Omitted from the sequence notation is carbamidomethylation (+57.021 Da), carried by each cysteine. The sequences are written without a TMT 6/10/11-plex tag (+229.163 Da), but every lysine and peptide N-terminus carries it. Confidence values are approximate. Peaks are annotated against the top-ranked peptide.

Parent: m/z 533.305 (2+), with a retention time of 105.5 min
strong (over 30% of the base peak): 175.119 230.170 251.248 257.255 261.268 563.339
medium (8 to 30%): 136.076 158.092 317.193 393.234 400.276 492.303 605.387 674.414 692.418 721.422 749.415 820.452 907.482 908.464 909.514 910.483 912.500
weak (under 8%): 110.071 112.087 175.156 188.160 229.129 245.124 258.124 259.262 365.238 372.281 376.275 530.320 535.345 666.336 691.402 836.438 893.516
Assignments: 230.170: intact tag, 175.119: y(1), 563.339: b(3), 317.193: y(3), 400.276: b(2), 749.415: b(4), 820.452: b(5), 721.422: a(4), 158.092: y(1)-NH3, 136.076: imm Y, 666.336: y(5), 535.345: a(3), 112.087: imm R-NH3, 229.129: y(2)-NH3, 372.281: a(2)
Plausible peptides:
  GLYWAAR: 0.98
PTMs: only the fixed ones
Bonds covered: 5 of 6
Taxon: Mytilus galloprovincialis
Order not fixed by the main ion series: G1-L2

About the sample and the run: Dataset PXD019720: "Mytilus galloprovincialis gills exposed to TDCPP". The sample derives from Mytilus galloprovincialis. Sample conditions: run type: fraction series; material: gills; mixed conditions: control, solvent control (acetone) and TDCPP 10 µg/L at 7 and 28 days; extract: high pH reversed-phase peptide fraction; fraction: fraction 7. The digest was prepared with trypsin. The instrument was LTQ Orbitrap Elite.